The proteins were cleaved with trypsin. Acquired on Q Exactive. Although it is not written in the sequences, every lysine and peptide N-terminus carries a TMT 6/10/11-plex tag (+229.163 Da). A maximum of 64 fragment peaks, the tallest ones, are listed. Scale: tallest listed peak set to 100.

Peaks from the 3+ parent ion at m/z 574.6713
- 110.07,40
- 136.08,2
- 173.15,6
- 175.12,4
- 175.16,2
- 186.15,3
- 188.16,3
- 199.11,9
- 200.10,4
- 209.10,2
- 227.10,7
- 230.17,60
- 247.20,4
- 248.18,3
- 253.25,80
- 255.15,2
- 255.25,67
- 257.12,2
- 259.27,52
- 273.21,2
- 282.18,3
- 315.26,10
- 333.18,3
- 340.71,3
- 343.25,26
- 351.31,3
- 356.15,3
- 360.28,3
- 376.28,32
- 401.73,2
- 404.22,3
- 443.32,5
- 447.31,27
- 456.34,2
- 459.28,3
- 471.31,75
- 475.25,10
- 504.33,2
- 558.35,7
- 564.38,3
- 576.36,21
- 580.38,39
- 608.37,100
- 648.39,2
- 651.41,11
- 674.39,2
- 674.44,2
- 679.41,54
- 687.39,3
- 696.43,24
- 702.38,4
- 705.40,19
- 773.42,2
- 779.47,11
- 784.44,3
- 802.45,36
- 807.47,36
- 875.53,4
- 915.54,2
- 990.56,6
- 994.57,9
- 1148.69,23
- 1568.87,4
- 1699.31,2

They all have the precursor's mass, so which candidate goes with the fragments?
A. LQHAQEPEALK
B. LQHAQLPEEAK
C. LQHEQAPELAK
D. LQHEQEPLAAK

The peptide is LQHAQLPEEAK (B). Matched fragment ions of the b and y series: 7 for A, 12 for B, 5 for C and 5 for D.

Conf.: confident, 99%
Peaks accounted for: 110.07 -> Imm-H; 199.11 -> internal PE-CO; 200.10 -> internal AQ; 209.10 -> internal HA; 227.10 -> internal PE; 230.17 -> whole tag; 315.26 -> a1; 343.25 -> b1; 356.15 -> internal PEE; 376.28 -> y1; 401.73 -> y5^2; 443.32 -> a2; 447.31 -> y2; 471.31 -> b2; 558.35 -> y3-H2O; 576.36 -> y3; 580.38 -> a3; 608.37 -> b3; 651.41 -> a4; 679.41 -> b4; 687.39 -> y4-H2O; 705.40 -> y4; 779.47 -> a5; 784.44 -> y5-H2O; 802.45 -> y5; 807.47 -> b5; 915.54 -> y6